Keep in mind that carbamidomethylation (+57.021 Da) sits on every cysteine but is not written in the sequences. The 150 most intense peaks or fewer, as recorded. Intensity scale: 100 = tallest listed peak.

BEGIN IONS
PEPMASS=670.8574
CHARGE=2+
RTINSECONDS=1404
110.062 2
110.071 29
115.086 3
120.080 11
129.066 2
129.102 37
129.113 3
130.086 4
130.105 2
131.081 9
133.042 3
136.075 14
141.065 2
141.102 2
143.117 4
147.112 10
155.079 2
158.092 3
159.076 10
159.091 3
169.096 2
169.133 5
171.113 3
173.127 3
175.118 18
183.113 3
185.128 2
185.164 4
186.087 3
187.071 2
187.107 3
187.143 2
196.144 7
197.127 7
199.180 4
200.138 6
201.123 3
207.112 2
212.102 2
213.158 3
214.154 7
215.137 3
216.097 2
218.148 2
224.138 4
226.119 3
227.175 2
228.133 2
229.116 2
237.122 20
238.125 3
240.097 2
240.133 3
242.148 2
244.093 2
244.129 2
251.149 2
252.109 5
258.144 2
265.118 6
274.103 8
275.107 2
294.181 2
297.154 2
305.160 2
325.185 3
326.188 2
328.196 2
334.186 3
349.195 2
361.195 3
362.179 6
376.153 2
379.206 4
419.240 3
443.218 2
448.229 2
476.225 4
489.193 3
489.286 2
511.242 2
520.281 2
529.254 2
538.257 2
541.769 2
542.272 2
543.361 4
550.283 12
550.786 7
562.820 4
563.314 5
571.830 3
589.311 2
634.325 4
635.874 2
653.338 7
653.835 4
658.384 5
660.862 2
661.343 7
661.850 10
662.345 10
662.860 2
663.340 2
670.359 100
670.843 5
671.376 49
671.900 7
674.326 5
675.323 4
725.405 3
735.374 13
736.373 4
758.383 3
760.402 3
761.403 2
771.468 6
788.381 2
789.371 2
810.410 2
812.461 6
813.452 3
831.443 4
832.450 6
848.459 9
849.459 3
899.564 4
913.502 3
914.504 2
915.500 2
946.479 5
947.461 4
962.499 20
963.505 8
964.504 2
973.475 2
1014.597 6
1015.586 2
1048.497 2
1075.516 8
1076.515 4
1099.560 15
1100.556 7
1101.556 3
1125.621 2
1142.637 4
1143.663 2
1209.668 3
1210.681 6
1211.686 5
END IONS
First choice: QIHNITNTPFR
Probability: 0.99
PTMs: none | Molecular formula: C59H93N19O17 | Bond coverage: 8 of 10 | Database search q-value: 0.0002
Marked peaks: 110.071 is imm. H | 962.499 is y8 | 175.118 is y1 | 1099.560 is y9 | 735.374 is y6 | 550.283 is y9^2 | 120.080 is imm. F | 661.850 is parent-H2O^2 | 848.459 is y7 | 963.505 is y8 M+1 | 214.154 is a2 | 1100.556 is y9 M+1 | 550.786 is y9^2 M+1 | 362.179 is b3-NH3 | 379.206 is b3 | 476.225 is b4-NH3 | 736.373 is y6 M+1 | 224.138 is b2-H2O | 634.325 is y5 | 361.195 is b3-H2O | 849.459 is y7 M+1 | 158.092 is y1-NH3 | 419.240 is y3 | 1101.556 is y9 M+2 | 129.113 is imm. R | 542.272 is y9-NH3^2 M+1 | 541.769 is y9-NH3^2 | 242.148 is b2 | 305.160 is y2-NH3 | 589.311 is b5-NH3 | 964.504 is y8 M+2 | 520.281 is y4

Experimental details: Sample conditions: organism: human gut metagenome; material: feces (ex vivo cultured gut microbiota). Protease used: trypsin. Acquisition details: instrument Orbitrap Exploris 480, fragmentation HCD.